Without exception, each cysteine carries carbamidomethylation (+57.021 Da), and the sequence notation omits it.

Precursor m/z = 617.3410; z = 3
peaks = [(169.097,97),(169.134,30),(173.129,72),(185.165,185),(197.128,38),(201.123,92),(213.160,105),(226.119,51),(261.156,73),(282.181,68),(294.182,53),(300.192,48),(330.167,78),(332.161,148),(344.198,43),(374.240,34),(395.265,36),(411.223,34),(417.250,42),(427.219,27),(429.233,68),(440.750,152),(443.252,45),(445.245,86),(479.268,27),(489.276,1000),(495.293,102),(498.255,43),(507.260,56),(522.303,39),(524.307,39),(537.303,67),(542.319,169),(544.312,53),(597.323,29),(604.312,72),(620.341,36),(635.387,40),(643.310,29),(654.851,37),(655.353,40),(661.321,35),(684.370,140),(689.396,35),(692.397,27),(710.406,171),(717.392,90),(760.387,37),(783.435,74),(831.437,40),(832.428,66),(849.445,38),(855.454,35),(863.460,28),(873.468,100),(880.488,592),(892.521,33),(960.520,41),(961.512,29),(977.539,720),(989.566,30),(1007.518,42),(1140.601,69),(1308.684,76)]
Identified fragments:
261.156 → y2 +NK
374.240 → y3 +L
537.303 → y4 +Y
684.370 → y5 +F
783.435 → y6 +V
880.488 → y7 +P
440.750 → y7 2+
977.539 → y8 +P
489.276 → y8 2+
1140.601 → y9 +Y
1308.684 → y11 +PA
654.851 → y11 2+
213.160 → b2 +IV
300.192 → b3 +S
542.319 → b5 +LE
710.406 → b7 +PA
873.468 → b8 +Y
863.460 → y7-NH3
960.520 → y8-NH3
282.181 → b3-H2O
395.265 → b4-H2O
524.307 → b5-H2O
692.397 → b7-H2O
855.454 → b8-H2O
185.165 → a2
169.097 → int. PA
169.134 → int. PV-CO
173.129 → int. SL-CO
197.128 → int. PV
201.123 → int. SL
294.182 → int. PPV
330.167 → int. SLE
332.161 → int. PAY
344.198 → int. PVF
411.223 → int. LEPA
427.219 → int. SLEP
429.233 → int. VSLE
507.260 → int. PVFY
604.312 → int. PPVFY
620.341 → int. PVFYL
717.392 → int. PPVFYL
655.353 → y11 2+ M+1
Peptide call: IVSLEPAYPPVFYLNK
Posterior probability: 0.99
PTMs: none; Elemental formula: C91H136N18O23; Monoisotopic mass: 1849.0026 Da; Bonds covered: 11 of 15; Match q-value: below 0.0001; From protein: Desmoglein-2 (DSG2, Q14126); Observed mass: 1849.001 Da; Residues the ladder does not order: I1-V2, L4-E5, P6-A7, N15-K16

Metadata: This one is from Homo sapiens. The protease here was trypsin. These are HCD spectra acquired on Orbitrap Fusion Lumos.